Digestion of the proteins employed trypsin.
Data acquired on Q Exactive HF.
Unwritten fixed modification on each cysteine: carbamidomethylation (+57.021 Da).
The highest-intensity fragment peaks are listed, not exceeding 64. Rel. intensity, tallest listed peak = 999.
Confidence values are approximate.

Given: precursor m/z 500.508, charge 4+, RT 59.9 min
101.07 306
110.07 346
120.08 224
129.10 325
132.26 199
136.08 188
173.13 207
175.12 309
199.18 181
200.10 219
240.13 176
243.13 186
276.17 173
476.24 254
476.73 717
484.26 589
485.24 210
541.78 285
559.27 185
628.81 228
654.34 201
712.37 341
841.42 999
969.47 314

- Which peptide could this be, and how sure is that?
  EKAETLASSLQEDLAHTR - 0.99

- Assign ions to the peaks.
  imm. Q	101.07
imm. H	110.07
y1	175.12
b2-H2O	240.13
y2	276.17
y8-H2O^2	476.24
y8-NH3^2	476.73
y4	484.26
y8^2	485.24
y9^2	541.78
b5	559.27
y11^2	628.81
b6-H2O	654.34
y6	712.37
y7	841.42
y8	969.47

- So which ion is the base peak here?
  That peak, m/z 841.42, is y7: the last 7 residues (EDLAHTR), charge 1+.

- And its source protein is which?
  Cytospin-A (Specc1l, Q2KN98), residues 618 to 635.

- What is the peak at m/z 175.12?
  m/z 175.12: y1, the last residue (R), charge 1+.